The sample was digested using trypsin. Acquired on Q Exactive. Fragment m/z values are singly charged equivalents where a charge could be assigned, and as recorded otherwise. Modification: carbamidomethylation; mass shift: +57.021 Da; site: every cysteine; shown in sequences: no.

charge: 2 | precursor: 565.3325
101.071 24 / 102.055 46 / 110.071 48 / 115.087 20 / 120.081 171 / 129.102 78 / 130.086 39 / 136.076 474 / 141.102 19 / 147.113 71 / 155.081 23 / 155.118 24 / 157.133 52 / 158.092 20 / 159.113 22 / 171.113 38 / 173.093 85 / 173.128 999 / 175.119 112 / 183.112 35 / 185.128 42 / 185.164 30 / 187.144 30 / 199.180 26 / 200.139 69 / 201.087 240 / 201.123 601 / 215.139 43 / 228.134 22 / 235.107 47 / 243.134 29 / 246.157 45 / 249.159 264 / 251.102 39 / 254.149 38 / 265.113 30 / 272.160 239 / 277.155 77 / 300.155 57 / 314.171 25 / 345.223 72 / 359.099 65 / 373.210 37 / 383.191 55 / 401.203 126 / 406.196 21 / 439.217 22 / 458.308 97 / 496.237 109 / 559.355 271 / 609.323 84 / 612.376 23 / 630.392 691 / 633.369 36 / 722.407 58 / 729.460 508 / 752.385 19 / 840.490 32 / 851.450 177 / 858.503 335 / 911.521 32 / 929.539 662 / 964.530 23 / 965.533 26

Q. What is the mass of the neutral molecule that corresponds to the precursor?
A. Take the m/z, subtract 1.00728, multiply what remains by 2, and you get 1128.650 Da.

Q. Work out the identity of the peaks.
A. y1 +R (175.119) | y2 +A (246.157) | y3 +V (345.223) | y4 +L (458.308) | y5 +T (559.355) | y6 +A (630.392) | y7 +V (729.460) | y8 +E (858.503) | y9 +A (929.539) | b2 +SL (201.123) | b3 +A (272.160) | b4 +E (401.203) | y1-NH3 (158.092) | y6-H2O (612.376) | y8-H2O (840.490) | y9-H2O (911.521) | b2-H2O (183.112) | b3-H2O (254.149) | b4-H2O (383.191) | a2 (173.128) | a4 (373.210) | int AT-H2O (155.081) | int LA-CO (157.133) | int VA (171.113) | int AT (173.093) | int LA (185.128) | int TL-CO (187.144) | int AE (201.087) | int TL (215.139) | int AEV (300.155) | int LAE (314.171) | imm. E (102.055)

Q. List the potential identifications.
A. {"SLAEVATLVAR": "99%"}

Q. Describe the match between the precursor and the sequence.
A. m/z (calc) = 565.3324; error = +0.2 ppm.

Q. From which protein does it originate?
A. Nicastrin (ncstn, Q5XLR3), residues 474 to 484.

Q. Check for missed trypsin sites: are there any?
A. No.